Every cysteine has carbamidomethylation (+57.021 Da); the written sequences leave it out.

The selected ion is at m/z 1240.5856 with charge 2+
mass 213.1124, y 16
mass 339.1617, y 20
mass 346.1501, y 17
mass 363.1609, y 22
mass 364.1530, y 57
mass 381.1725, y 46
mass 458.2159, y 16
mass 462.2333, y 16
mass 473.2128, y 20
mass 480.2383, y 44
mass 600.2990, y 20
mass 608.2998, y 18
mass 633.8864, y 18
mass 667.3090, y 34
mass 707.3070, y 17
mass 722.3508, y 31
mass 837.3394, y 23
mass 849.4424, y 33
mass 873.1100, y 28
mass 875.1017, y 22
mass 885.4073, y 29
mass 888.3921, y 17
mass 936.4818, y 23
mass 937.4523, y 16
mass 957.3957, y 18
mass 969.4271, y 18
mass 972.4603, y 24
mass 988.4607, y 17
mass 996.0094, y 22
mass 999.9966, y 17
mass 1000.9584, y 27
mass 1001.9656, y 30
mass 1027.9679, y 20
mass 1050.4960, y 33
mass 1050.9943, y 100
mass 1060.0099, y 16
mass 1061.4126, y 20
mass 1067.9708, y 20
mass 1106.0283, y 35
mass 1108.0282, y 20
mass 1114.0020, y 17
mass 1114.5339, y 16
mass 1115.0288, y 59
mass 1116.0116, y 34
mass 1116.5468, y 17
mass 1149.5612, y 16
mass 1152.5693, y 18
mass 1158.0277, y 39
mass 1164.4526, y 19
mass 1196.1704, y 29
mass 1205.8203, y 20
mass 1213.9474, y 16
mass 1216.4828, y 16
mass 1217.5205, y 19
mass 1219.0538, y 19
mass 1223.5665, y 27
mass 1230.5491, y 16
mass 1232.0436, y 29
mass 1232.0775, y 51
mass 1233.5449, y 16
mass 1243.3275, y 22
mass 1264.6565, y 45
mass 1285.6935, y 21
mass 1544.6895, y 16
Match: DEQLLHLSSQLEDSYNQVQSF
P(correct): 0.99
Next best: none close
PTMs: none
Formula: C107H162N28O40
Error: +2.6 ppm
Explained intensity: 37%
Cleavages seen: 11 of 20
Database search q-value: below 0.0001
From protein: Golgin subfamily B member 1 (GOLGB1, Q14789)
Taxon: Homo sapiens
Measured neutral mass: 2479.157 Da
Residues whose order the peaks leave open: D1-L7, S9-L11, E12-D13
Identified fragments: y3-H2O = 363.1609, y3-NH3 = 364.1530, y3 = 381.1725, y4-H2O = 462.2333, y4 = 480.2383, y5 = 608.2998, y6 = 722.3508, b7 = 849.4424, y7 = 885.4073, b8 = 936.4818, y8 = 972.4603, b17^2 = 1000.9584, b18^2 = 1050.4960, b19-NH3^2 = 1106.0283, b19^2 = 1114.5339, b20^2 = 1158.0277, precursor-NH3^2 = 1232.0775, b11 = 1264.6565, y13 = 1544.6895

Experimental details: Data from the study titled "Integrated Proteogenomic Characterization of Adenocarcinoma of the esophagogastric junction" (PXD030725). The sample was sourced from Homo sapiens. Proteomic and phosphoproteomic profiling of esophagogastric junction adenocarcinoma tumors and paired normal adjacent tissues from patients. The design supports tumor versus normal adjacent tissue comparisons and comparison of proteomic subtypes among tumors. Conditions of this sample: material: esophagogastric junction tissue. The proteins had been digested by trypsin. Instrument | autoflex.